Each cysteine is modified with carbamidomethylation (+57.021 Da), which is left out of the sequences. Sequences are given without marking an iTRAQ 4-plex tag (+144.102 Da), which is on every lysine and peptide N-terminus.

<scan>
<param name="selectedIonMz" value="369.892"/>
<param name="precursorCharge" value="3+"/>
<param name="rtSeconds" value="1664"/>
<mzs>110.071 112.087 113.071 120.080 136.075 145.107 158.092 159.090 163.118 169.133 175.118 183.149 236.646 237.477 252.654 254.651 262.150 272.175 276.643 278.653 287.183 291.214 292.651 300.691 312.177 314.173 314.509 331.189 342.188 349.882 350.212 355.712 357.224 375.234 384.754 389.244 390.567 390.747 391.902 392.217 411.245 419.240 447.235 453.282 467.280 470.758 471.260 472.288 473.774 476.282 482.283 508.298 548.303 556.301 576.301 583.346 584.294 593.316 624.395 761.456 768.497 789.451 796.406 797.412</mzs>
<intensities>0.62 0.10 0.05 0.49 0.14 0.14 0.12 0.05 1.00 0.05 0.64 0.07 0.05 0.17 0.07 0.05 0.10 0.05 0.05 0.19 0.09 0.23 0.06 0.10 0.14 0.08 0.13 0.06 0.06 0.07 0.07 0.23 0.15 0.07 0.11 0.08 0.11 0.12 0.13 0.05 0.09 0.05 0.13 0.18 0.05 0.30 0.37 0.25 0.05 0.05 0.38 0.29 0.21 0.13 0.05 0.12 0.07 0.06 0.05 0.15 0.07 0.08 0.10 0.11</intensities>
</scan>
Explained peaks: {"110.07": "Imm-H", "112.09": "Imm-R-NH3", "145.11": "cleaved tag", "158.09": "y1-NH3", "159.09": "Imm-W", "175.12": "y1", "254.65": "y4²⁺", "300.69": "b3²⁺", "312.18": "y2", "331.19": "b1", "389.24": "y6²⁺", "411.25": "y3", "467.28": "b6²⁺", "508.30": "y4", "583.35": "b3-NH3"}
Best candidate: WLRPVHR
Confidence: firm
PTMs: only the fixed ones
Formula: C49[13C]3H82N17[15N]O9
Precursor neutral mass: 1106.654 Da
Residues whose order the peaks leave open: L2-R3

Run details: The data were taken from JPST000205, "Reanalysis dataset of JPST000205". Sample source (organism): Homo sapiens. Sample conditions: strain: HCT116; material: cells; health: colorectal cancer; itraq mix: metastatic clone (116, 117) vs non-metastatic parent clone (114, 115). Protease: trypsin. The measurements were made on LTQ Orbitrap Velos.